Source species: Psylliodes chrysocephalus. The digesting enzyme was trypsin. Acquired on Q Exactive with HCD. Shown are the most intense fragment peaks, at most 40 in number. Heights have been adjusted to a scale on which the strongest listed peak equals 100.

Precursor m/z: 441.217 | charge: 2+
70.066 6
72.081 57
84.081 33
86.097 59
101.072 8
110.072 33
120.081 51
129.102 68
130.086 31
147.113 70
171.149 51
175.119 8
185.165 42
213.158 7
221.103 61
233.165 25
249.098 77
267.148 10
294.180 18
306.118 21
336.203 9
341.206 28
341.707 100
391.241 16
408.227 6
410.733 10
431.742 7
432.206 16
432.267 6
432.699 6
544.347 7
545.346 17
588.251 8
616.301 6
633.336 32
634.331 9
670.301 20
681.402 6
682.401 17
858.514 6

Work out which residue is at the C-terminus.
Lysine [K].

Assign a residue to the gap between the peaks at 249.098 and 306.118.
Spacing 57.020 -> glycine (G), residue mass 57.021.

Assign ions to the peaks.
147.113 → y1
294.180 → y2
408.227 → y3
633.336 → y6
249.098 → b2
306.118 → b3
588.251 → b6
129.102 → y1-H2O
130.086 → y1-NH3
616.301 → y6-NH3
221.103 → a2
432.206 → prec-H2O 2+
432.699 → prec-NH3 2+
70.066 → P immonium
84.081 → K-NH3 immonium
101.072 → Q immonium
110.072 → H immonium
120.081 → F immonium

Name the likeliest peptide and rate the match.
(pyro)-QHGPANFK, probability 0.99

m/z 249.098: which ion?
The peak at m/z 249.098 is assigned to b2, which represents the first 2 residues (QH), charge 1+.

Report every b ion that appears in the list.
b2, b3 and b6.